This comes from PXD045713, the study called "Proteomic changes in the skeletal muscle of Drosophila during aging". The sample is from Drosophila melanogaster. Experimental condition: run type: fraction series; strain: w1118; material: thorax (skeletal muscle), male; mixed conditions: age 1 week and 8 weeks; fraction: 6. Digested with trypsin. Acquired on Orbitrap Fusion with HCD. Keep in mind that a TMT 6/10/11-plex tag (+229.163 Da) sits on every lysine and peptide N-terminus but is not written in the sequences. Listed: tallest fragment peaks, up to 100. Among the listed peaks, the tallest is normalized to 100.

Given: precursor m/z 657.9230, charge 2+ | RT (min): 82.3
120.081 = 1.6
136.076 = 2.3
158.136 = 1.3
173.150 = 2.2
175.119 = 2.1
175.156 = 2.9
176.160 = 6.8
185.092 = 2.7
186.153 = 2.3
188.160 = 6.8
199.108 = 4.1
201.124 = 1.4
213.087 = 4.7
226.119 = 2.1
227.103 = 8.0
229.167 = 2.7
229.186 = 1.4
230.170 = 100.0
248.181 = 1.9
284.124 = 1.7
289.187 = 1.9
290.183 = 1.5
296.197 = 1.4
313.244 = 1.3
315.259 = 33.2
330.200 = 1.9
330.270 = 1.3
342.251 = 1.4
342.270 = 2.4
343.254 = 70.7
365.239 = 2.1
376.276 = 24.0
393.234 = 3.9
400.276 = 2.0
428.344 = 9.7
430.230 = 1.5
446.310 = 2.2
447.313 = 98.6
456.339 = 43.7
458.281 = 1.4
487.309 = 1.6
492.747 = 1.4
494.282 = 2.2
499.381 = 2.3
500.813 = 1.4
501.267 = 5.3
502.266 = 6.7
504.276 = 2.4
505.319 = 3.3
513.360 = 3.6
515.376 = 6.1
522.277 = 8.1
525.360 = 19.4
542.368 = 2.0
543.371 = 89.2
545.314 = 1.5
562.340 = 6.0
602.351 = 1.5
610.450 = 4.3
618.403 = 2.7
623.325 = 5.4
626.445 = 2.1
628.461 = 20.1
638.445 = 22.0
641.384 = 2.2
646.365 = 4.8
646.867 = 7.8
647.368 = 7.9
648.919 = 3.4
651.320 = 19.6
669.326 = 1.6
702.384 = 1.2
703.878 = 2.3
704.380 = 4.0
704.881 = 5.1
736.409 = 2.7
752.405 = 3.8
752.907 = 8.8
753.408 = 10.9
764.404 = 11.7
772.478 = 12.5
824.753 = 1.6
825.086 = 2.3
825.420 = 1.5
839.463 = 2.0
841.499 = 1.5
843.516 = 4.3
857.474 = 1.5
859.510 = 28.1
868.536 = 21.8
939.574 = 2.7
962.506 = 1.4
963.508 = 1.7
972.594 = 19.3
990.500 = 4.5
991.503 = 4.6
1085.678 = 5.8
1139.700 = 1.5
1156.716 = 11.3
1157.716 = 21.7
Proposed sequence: LISIPDAK
Confidence: possible
Alternative assignments: LISLPDAK (possible)
Observed mass: 1313.831 Da
Assigned peaks for the first candidate: 185.092: internal PD-CO; 201.124: internal IS; 213.087: internal PD; 230.170: intact tag; 284.124: internal PDA; 315.259: a1; 330.200: y4++; 343.254: b1; 376.276: y1; 428.344: a2; 447.313: y2; 456.339: b2; 515.376: a3; 525.360: b3-H2O; 543.371: b3; 545.314: y3-NH3; 562.340: y3; 638.445: b4-H2O; 641.384: y4-H2O; 648.919: p-H2O++; 772.478: y5; 841.499: y6-H2O; 859.510: y6; 868.536: b6; 939.574: b7; 972.594: y7